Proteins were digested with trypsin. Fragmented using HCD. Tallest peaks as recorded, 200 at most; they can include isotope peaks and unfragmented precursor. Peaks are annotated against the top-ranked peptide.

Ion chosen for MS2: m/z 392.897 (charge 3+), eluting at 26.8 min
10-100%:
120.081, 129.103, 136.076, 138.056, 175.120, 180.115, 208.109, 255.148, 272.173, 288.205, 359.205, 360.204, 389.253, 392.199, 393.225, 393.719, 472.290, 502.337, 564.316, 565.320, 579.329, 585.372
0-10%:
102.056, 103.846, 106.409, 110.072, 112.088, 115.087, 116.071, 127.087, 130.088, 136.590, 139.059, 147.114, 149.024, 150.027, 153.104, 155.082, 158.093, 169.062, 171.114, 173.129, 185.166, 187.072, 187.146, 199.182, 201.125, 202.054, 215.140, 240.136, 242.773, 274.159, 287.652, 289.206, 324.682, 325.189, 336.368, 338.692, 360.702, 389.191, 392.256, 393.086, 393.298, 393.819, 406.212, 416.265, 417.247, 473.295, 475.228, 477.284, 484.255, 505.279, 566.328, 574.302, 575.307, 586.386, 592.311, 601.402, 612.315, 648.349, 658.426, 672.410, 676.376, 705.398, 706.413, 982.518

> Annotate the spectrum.
112.088 (Imm-R-17); 136.076 (Imm-Y); 136.590 (y2^2); 158.093 (y1-17); 175.120 (y1); 255.148 (y2-17); 272.173 (y2); 274.159 (b2-18); 287.652 (b5-18^2); 359.205 (y3); 406.212 (b3); 472.290 (y4); 473.295 (y4 M+1); 477.284 (a4); 505.279 (b4); 564.316 (a5); 574.302 (b5-18); 575.307 (b5-18 M+1); 585.372 (y5); 592.311 (b5); 672.410 (y6); 705.398 (b6)

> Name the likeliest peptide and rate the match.
KYNVSIISPR, probability 99%

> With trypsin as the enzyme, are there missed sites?
Yes, 1: after K1.

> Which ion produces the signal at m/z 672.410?
The peak at m/z 672.410 is assigned to y6, which represents the last 6 residues (SIISPR), charge 1+.

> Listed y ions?
y1, y2, y3, y4, y5 and y6.

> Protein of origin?
Rotenone-insensitive NADH-ubiquinone oxidoreductase, mitochondrial (NDI1, P32340), residues 76 to 85.